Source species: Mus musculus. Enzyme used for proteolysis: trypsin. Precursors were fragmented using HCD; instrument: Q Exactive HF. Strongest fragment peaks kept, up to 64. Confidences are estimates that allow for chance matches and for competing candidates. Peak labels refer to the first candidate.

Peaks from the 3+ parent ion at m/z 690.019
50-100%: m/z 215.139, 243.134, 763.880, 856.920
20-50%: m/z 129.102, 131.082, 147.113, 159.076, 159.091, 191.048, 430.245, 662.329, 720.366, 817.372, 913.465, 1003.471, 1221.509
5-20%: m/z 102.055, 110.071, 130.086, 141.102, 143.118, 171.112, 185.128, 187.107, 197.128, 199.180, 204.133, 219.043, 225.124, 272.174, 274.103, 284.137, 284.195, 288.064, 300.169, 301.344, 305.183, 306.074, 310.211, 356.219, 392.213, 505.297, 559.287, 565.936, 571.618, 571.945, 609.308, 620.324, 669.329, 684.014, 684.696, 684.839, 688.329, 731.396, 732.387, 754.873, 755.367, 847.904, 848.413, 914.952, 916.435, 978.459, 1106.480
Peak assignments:
y1 +K	147.11
y2 +G	204.13
y3 +T	305.18
y4 +S	392.21
y5 +L	505.30
y7 +PE	731.40
y11++	620.32
y12++ +E	684.84
y13++ +A	720.37
y14++ +S	763.88
y15++ +W	856.92
y15+++	571.62
y16++ +L	913.47
y16+++	609.31
b2 +EL	243.13
b3 +L	356.22
b11++	669.33
y1-H2O	129.10
y1-NH3	130.09
y2-NH3	187.11
y14-H2O++	754.87
y14-NH3++	755.37
y15-H2O++	847.90
y15-NH3++	848.41
b2-H2O	225.12
a1	102.06
a2	215.14
p-H2O+++	684.01
internal LW-CO	272.17
internal LW	300.17
immonium H	110.07
immonium W	159.09
Plausible peptides:
1. ELLWSAEHRSQPELSTGK, 0.99
Mods: none | Formula: C90H142N26O30 | Calculated monoisotopic mass: 2067.0385 Da | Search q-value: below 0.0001 | From protein: PEX5-related protein (Pex5l, Q8C437) | Location: 148-165 | Protein's organism: Mus musculus | Measured neutral mass: 2067.035 Da | Order taken from the database: E1-L2, H8-Q11, P12-E13
Looks chimeric with: SADCSVEEEPWK (2+, m/z 690.29): b2 159.08, b3 274.10, y3 430.25, y4 559.29, y5 688.33, y6 817.37, y7 916.44, y8 1003.47, y9 1106.48, y10 1221.51